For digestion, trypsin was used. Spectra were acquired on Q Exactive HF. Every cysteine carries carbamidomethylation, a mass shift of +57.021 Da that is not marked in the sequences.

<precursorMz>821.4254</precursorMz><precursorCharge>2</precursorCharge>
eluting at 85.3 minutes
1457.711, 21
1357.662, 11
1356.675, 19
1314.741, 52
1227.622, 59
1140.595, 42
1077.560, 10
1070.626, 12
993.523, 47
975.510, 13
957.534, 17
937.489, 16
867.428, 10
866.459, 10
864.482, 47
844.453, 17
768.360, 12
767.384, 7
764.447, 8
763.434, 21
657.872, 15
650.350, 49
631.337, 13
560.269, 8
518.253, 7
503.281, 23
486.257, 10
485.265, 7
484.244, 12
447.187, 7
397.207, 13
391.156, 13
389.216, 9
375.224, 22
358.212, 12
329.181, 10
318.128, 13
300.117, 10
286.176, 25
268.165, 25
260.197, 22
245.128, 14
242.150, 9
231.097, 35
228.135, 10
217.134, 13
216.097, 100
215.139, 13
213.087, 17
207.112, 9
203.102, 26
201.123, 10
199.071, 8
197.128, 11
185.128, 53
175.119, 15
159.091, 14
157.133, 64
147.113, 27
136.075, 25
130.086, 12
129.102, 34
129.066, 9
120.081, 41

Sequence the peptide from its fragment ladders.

The precursor at m/z 821.4254, charge 2+, has a neutral mass of 1640.836 Da.

y series (read from the C-terminus; start 19.018, water plus a proton):
y1 147.113: +128.095 = K
y2 260.197: +113.084 = L/I
y3 375.224: +115.027 = D
y4 503.281: +128.057 = Q
y5 650.350: +147.069 = F
y6 763.434: +113.084 = L/I
y7 864.482: +101.048 = T
y8 993.523: +129.041 = E
y9 1140.595: +147.072 = F
y10 1227.622: +87.027 = S
y11 1356.675: +129.053 = E
y12 1457.711: +101.036 = T
Taking the last y ion from MH+ leaves 184.13 = a gap consistent with A + L/I

b ions in order from the N-terminus, measured from a proton (1.007):
b2 185.128: +184.121 = a gap consistent with A + L/I
b3 286.176: +101.048 = T

From these steps alone: [gap 184.121]TESFETLFQDLK. Read L as L or I.

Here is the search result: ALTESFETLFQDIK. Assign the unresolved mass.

Gap 184.121 -> AL (184.121)
Peptide mass: 1640.830 Da (calculated).

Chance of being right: 99%
Interpreted peaks:
| m/z | ion |
|---|---|
| 120.081 | F immonium |
| 129.102 | y1-18 |
| 130.086 | y1-17 |
| 147.113 | y1 |
| 157.133 | a2 |
| 185.128 | b2 |
| 197.128 | int(LT-18) |
| 203.102 | int(TE-28) |
| 213.087 | int(TE-18) |
| 215.139 | int(LT) |
| 231.097 | int(TE) |
| 260.197 | y2 |
| 268.165 | b3-18 |
| 286.176 | b3 |
| 300.117 | int(TES-18) |
| 318.128 | int(TES) |
| 375.224 | y3 |
| 397.207 | b4-18 |
| 484.244 | b5-18 |
| 486.257 | y4-17 |
| 503.281 | y4 |
| 650.350 | y5 |
| 763.434 | y6 |
| 864.482 | y7 |
| 975.510 | y8-18 |
| 993.523 | y8 |
| 1140.595 | y9 |
| 1227.622 | y10 |
| 1356.675 | y11 |
| 1457.711 | y12 |
Apparently also in the isolation window: TNIPFLLNVLENQK, 2+, precursor 821.96. Ions: b2 216.097, b3 329.181, y3 389.216, y4 518.253, y5 631.337, y7 844.453, y8 957.534, y9 1070.626, y11 1314.741